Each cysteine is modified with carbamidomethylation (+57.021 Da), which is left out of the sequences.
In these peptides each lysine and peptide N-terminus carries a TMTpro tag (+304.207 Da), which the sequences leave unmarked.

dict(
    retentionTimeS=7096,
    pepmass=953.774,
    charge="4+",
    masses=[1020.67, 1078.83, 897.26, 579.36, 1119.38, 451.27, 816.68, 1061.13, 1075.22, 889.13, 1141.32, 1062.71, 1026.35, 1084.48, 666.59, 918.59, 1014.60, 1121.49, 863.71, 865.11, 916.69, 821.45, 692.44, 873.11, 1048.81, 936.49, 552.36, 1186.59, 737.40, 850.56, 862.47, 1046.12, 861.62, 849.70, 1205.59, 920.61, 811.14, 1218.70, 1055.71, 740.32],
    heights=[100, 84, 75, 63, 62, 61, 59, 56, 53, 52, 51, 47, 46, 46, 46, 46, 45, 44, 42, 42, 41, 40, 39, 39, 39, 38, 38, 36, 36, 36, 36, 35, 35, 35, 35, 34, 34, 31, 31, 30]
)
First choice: QDLDPVMDLLALYQGHLANFPDIIHVQK
Confidence in the match: low
Competing matches: none found
Measured neutral mass: 3811.067 Da
Peak identities:
451.27 → y1
579.36 → y2
1078.83 → b26³⁺
1218.70 → b8

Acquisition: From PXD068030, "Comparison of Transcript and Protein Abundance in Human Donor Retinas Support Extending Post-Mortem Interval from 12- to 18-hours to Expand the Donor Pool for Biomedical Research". The sample was prepared from Homo sapiens. Conditions of this sample: material: retina (macular punch inferior to fovea); mixed in multiplex: post-mortem interval 12 h and 18 h, 7 donors; fraction: high pH fraction 35% acetonitrile. The protease used was trypsin. Instrument and fragmentation method: Orbitrap Eclipse, CID. Fragment tolerance: 0.5 m/z.